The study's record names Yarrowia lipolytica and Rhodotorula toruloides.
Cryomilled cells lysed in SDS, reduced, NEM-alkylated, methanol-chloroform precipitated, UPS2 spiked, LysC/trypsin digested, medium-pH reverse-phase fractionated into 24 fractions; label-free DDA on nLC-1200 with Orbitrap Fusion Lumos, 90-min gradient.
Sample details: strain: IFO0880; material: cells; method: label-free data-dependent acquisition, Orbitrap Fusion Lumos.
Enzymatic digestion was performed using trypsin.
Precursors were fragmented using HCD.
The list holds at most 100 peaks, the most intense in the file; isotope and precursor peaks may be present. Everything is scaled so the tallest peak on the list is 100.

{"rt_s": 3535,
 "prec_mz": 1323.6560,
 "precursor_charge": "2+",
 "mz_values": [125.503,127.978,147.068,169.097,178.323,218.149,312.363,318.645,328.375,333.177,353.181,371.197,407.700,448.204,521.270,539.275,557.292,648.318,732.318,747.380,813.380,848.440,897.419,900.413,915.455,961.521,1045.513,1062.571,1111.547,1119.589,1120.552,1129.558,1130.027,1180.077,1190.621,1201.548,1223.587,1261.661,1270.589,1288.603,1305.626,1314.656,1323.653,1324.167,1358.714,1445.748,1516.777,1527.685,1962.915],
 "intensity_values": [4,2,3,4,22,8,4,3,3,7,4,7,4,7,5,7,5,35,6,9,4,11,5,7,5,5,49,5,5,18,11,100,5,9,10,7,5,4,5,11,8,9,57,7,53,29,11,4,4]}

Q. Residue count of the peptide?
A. 29 amino acid residues.

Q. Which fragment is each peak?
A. 169.097 (internal PA); 218.149 (y2+); 333.177 (y3+); 353.181 (internal PAPS); 371.197 (b4-H2O+); 448.204 (y4+); 539.275 (b6-H2O+); 557.292 (b6+); 648.318 (y6+); 747.380 (y7+); 848.440 (y8+); 897.419 (b10-H2O+); 915.455 (b10+); 961.521 (y9+); 1045.513 (y23++); 1062.571 (y10+); 1119.589 (y11+); 1120.552 (y25-H2O++); 1129.558 (y25++); 1180.077 (y26++); 1190.621 (y12+); 1201.548 (b14+); 1223.587 (y27++); 1261.661 (y13+); 1270.589 (b15-H2O+); 1288.603 (b15+); 1314.656 (precursor-H2O++); 1323.653 (precursor++); 1358.714 (y14+); 1445.748 (y15+); 1516.777 (y16+)

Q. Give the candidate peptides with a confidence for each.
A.
#1 LSSTPAPSSSGSAASPAAGTLTVSIDDAK | 99%

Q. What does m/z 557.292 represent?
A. The m/z 557.292 peak is b6+, meaning the first 6 residues (LSSTPA), charge 1+.

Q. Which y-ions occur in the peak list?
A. y2, y3, y4, y6, y7, y8, y9, y10, y11, y12, y13, y14, y15, y16, y23, y25, y26 and y27.